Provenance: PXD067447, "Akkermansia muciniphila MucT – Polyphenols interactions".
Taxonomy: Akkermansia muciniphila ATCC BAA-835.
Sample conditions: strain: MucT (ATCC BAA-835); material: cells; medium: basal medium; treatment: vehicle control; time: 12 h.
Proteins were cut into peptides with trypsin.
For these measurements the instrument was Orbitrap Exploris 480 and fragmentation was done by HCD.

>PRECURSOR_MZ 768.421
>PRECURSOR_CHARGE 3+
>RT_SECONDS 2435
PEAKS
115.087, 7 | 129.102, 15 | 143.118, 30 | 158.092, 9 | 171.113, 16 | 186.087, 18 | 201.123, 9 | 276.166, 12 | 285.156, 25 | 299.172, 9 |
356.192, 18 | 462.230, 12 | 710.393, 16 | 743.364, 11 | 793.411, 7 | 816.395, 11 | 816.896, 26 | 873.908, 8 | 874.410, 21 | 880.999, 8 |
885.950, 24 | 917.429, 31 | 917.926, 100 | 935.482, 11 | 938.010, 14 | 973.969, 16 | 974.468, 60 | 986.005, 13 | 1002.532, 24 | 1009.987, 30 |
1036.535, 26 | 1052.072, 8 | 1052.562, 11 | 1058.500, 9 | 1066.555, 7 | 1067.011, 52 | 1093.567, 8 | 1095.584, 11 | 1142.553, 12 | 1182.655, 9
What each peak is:
710.393	y12++
938.010	y16++
1002.532	y17++ +E
1052.072	y18++ +V
1095.584	y19++ +S
201.123	b2 +LS
158.092	y1-NH3
Peptide call: LSVEDNLLAILQTRKDMTSR (prob. 90%)
Chemical formula: C97H171N29O33S
Theoretical neutral mass: 2302.2315 Da
Bonds covered: 5 of 19
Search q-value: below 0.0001
Taxon: Akkermansia muciniphila
Precursor neutral mass: 2302.241 Da